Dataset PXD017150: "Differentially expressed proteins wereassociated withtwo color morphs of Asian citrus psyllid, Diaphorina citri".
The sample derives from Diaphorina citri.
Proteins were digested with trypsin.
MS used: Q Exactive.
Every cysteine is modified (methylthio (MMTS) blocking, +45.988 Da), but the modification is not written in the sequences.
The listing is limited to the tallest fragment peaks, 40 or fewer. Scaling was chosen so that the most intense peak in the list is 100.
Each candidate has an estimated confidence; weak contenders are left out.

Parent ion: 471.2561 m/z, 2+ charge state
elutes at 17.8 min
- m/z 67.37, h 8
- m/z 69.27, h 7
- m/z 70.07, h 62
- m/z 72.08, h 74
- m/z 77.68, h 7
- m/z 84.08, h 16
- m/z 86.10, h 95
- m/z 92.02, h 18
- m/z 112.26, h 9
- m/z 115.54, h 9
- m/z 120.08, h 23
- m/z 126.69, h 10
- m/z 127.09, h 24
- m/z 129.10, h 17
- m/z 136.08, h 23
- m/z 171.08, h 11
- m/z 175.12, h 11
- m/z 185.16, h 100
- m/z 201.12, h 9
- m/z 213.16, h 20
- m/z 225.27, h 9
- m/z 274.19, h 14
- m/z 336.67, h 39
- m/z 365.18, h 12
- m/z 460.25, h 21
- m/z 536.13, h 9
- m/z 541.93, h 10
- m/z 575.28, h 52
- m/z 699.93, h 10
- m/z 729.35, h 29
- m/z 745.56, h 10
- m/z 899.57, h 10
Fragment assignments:
ion	m/z
y1	175.12
y2	274.19
y4	460.25
y5	575.28
y6^2+	336.67
y7	729.35
y7^2+	365.18
b2	213.16
a2	185.16
imm P	70.07
imm V	72.08
imm L/I	86.10
Proposed peptide: VIGPN(deam)GEVR (0.99)
PTMs: deamidation on N5
Chemical formula: C40H68N12O14
Theoretical neutral mass: 940.4978 Da
Precursor error: -0.2 ppm
Backbone bonds with an ion: 6 of 8
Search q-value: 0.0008
From protein: Apyrase-like (LOC103522838, A0A1S3DS04)
Protein positions: 154-162
Organism: Diaphorina citri
Precursor neutral mass: 940.498 Da
Order taken from the database: V1-I2, G6-E7